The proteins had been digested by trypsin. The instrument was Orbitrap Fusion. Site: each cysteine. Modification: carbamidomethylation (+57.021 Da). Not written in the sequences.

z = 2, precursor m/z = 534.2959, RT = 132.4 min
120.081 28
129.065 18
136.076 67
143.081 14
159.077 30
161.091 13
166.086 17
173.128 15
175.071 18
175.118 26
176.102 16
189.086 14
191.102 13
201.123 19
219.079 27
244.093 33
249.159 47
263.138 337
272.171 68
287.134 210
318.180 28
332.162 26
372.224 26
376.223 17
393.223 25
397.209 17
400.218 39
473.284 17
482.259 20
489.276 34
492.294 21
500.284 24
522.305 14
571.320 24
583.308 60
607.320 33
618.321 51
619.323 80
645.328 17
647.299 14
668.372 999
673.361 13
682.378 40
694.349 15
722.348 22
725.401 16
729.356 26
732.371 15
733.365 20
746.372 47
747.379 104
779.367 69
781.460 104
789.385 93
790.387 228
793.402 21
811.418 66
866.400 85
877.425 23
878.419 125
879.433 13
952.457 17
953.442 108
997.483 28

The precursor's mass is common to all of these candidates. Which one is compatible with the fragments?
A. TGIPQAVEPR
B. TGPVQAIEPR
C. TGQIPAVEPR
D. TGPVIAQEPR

Candidate C.

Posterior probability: 0.99
Matched peaks: y6 = 668.372, b3 = 287.134, y7 = 781.460, y2 = 272.171, b4 = 400.218, b2 = 159.077, y1 = 175.118, a4 = 372.224, y5 = 571.320, y4 = 500.284, internal PAVE = 397.209